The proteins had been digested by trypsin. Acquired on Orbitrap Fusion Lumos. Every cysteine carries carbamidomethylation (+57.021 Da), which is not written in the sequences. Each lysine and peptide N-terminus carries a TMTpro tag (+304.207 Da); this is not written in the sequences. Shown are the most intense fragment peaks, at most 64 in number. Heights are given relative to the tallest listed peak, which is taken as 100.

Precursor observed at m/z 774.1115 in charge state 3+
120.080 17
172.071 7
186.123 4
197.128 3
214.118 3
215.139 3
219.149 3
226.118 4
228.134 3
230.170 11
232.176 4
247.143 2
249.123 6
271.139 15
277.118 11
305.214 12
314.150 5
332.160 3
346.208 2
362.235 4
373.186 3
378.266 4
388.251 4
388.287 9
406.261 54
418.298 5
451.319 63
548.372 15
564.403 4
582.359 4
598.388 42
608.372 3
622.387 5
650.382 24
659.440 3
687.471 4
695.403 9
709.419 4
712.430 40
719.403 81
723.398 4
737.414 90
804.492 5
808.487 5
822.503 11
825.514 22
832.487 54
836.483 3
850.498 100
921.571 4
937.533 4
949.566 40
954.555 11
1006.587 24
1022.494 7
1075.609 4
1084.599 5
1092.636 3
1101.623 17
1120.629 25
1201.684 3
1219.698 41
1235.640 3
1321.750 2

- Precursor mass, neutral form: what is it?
  Result 2319.313 Da; calc: (m/z − 1.00728) × 3.

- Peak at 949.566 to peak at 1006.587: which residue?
  For a gap of 57.021, the match is glycine (G), with residue mass 57.021.

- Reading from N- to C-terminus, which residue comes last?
  Lysine, symbol K.

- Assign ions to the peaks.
  y(1)+ +K (451.319), y(2)+ +F (598.388), y(3)+ +N (712.430), y(4)+ +L (825.514), y(5)+ +E (954.555), y(6)+ +F (1101.623), b(1)+ +T (406.261), b(3)+ +PF (650.382), b(4)+ +S (737.414), b(5)+ +L (850.498), b(6)+ +V (949.566), b(7)+ +G (1006.587), b(8)+ +N (1120.629), b(9)+ +V (1219.698), y(3)-NH3+ (695.403), y(4)-NH3+ (808.487), y(5)-NH3+ (937.533), y(6)-NH3+ (1084.599), b(4)-H2O+ (719.403), b(5)-H2O+ (832.487), b(9)-H2O+ (1201.684), a(1)+ (378.266), a(3)+ (622.387), a(4)+ (709.419), a(5)+ (822.503), a(6)+ (921.571), a(8)+ (1092.636), int GN (172.071), int NV-CO (186.123), int NV (214.118), int VF-CO (219.149), int LN (228.134), int VF (247.143), int FE-CO (249.123), int VGN (271.139), int FE (277.118), int PFS-H2O (314.150), int PFS (332.160), immonium F (120.080), cleaved tag (305.214)

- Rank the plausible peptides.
  TPFSLVGNVFELNFK [99%]

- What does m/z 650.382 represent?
  Assignment for m/z 650.382: b(3)+, i.e. the first 3 residues (TPF), charge 1+.

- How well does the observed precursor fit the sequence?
  Taking 774.1114 as the calculated m/z, the error equals +0.1 ppm.

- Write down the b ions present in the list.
  b1, b3, b4, b5, b6, b7, b8 and b9.

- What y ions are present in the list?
  y1, y2, y3, y4, y5 and y6.